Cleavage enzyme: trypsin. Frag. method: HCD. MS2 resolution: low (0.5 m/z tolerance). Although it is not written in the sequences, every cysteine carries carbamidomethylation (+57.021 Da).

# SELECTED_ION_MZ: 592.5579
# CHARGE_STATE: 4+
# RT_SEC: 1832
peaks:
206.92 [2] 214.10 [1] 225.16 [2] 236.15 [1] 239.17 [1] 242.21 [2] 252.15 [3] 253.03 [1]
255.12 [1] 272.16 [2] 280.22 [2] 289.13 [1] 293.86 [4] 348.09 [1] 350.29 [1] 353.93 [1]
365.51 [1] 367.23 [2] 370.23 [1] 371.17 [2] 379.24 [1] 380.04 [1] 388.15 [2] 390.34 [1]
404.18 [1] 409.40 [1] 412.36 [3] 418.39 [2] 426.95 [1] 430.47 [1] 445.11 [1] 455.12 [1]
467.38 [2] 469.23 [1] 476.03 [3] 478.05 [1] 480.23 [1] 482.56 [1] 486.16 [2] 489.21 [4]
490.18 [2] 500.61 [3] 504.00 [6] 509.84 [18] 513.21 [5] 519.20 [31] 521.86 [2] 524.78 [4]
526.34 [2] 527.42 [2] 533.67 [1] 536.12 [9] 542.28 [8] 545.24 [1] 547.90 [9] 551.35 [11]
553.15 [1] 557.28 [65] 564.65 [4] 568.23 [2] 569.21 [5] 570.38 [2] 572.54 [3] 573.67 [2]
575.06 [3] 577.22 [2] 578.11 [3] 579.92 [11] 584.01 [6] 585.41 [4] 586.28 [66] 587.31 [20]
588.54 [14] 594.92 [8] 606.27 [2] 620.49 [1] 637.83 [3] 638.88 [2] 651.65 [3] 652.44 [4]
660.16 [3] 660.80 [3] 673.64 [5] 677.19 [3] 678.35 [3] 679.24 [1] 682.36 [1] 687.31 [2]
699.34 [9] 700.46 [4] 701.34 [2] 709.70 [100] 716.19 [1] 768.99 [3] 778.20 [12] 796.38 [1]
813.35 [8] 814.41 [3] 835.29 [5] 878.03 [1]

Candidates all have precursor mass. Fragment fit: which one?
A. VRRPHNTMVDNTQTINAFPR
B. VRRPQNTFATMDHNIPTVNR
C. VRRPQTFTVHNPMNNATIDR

It's B: VRRPQNTFATMDHNIPTVNR. Matched fragment ions of the b and y series: 14 for A, 28 for B and 13 for C.

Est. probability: 99%
Assigned peaks: b12++ = 709.70 | y5 = 586.28 | b14+++ = 557.28 | b13+++ = 519.20 | y5 13C = 587.31 | b13++ = 778.20 | b9++ = 536.12 | y6 = 699.34 | b15+++ = 594.92 | y7 = 813.35 | y4 = 489.21 | y6 13C = 700.46 | y7 13C = 814.41 | b3 = 412.36 | y5-H2O = 568.23 | y4 13C = 490.18